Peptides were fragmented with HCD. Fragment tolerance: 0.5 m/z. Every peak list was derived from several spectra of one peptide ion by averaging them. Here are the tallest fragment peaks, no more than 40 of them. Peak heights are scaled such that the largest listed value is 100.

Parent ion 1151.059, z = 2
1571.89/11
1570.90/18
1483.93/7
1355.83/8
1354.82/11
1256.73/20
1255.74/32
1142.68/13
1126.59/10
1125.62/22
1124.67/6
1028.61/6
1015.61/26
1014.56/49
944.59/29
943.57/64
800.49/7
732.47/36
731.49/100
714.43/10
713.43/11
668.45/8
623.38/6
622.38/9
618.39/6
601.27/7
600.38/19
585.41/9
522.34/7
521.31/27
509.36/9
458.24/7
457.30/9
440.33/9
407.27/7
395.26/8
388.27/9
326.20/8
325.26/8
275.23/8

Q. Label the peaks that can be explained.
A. y6+ or b6+ = 731.49; y8+ = 943.57; y9+ = 1014.56; y11+ = 1255.74; y8+ 13C = 944.59; y4+ = 521.31; y9+ 13C = 1015.61; y10-NH3+ = 1125.62; y11+ 13C = 1256.73; b5-H2O+ = 600.38; y14+ = 1570.90; b6-H2O+ or y6-H2O+ = 713.43; y12+ = 1354.82; y14+ 13C = 1571.89; y10-NH3+ 13C = 1126.59; b4-H2O+ = 440.33; b3-H2O+ = 326.20; y12+ 13C = 1355.83; y13+ = 1483.93; y3+ = 407.27; y4+ 13C = 522.34; b7-H2O+ = 800.49; b5+ = 618.39; b9-H2O+ = 1028.61; y10-H2O+ = 1124.67

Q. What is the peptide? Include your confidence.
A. ETLNC(+57.02)LSEVLQAPDPINMEK - near certain